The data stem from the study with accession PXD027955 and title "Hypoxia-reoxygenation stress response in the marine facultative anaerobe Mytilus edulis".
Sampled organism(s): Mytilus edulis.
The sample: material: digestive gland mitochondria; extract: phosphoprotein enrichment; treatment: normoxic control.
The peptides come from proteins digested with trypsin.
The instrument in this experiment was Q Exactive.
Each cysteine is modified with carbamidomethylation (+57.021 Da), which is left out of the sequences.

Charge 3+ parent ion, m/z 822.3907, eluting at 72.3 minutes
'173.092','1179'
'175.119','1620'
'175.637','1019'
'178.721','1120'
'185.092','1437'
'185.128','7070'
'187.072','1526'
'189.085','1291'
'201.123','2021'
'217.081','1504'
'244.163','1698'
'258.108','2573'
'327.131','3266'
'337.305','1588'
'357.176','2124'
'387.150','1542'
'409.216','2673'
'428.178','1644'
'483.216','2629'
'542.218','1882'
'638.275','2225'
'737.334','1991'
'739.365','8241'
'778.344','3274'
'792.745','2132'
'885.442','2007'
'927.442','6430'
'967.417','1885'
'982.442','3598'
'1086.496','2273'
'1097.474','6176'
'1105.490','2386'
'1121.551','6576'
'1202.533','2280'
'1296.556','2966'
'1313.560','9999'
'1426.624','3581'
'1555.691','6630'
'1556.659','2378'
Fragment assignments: y1 +R = 175.119, y3 +AY = 409.216, y6 +SKD = 739.365, y8 +QD = 982.442, y9 +D = 1097.474, y11 +SE = 1313.560, y12 +I = 1426.624, y13 +E = 1555.691, y13 2+ = 778.344, y19 2+ = 1105.490, y19 3+ = 737.334, b2 +AI = 185.128, y8-NH3 2+ = 483.216, y11-NH3 = 1296.556, int(DA) = 187.072, int(SE-CO) = 189.085, int(IS) = 201.123, int(SE) = 217.081, int(PDN) = 327.131, int(NIE) = 357.176, int(PDNT) = 428.178, int(PDNTN) = 542.218
Assignment: AIAPDNTNIEISEDQDSKDAYR
ID confidence: fairly high
Could also be: none in contention
Error: +6.0 ppm
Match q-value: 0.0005
Neutral mass: 2464.150 Da
Residues whose order the peaks leave open: A1-I2, P4-I9, S12-E13, Q15-D16, S17-D19, A20-Y21